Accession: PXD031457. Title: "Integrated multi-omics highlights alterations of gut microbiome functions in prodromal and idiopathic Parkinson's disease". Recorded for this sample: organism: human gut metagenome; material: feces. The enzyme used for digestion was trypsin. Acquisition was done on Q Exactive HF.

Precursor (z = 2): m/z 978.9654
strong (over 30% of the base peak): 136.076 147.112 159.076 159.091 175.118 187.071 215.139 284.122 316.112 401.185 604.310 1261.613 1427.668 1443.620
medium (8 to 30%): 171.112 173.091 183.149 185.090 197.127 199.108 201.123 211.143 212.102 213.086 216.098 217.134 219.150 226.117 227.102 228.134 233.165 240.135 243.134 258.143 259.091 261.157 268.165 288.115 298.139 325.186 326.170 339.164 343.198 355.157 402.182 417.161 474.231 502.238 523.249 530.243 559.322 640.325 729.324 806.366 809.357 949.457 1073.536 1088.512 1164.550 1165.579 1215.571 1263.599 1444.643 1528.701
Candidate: GEEITPDAAGPESVYFFK - probable, 90%
Modified residues: none
Formula: C90H129N19O30
Intensity explained: 35%
Backbone bonds with an ion: 5 of 17
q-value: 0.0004
Neutral mass: 1955.916 Da
What each peak is:
136.076  imm(Y)
187.071  b2
316.112  b3
159.076  a2
147.112  y1
1427.668  y13
604.310  y4
284.122  internal-PDA
530.243  b5
355.157  internal-PDAA
226.117  internal-AGP
288.115  a3